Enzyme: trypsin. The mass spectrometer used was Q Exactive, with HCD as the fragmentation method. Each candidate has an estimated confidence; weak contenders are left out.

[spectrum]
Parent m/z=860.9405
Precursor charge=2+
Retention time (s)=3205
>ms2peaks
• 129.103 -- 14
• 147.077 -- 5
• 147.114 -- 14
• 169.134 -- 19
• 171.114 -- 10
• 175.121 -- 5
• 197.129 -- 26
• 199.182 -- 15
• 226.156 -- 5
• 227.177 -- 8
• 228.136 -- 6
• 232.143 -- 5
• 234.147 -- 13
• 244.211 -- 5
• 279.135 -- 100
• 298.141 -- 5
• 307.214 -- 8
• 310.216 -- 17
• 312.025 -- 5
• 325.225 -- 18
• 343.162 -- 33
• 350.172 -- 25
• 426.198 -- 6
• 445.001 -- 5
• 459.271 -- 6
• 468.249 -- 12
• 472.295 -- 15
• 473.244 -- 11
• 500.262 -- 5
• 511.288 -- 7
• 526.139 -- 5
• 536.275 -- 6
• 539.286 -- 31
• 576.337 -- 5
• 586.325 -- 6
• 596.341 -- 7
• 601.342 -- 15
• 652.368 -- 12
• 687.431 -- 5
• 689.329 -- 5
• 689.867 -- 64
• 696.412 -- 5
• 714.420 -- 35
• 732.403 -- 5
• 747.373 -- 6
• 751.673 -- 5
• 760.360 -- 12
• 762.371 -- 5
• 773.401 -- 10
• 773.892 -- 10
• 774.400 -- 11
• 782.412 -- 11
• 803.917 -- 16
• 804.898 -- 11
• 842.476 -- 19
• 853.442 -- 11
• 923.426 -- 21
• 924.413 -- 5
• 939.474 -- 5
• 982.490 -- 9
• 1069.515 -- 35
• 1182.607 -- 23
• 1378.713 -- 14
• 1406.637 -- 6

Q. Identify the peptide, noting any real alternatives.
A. IGGDPVLSEAGEKYASK (99%)

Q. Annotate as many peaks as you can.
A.
mz,ion
129.103,y1-H2O
147.114,y1
171.114,b2
228.136,b3
234.147,y2
310.216,int PVL
343.162,b4
468.249,y4
511.288,a6
539.286,b6
596.341,y5
652.368,b7
689.867,y13++
747.373,y14++
782.412,y7
853.442,y8
939.474,b10
982.490,y9
1069.515,y10
1182.607,y11
1378.713,y13

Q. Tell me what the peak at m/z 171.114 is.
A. m/z 171.114: b2, the first 2 residues (IG), charge 1+.

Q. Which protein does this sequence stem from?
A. CBM20 domain-containing protein (AXG93_4295s1460, A0A176WC31), residues 630 to 646; it is shared, with other genes numbering 1.

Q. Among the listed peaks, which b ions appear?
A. b2, b3, b4, b6, b7 and b10.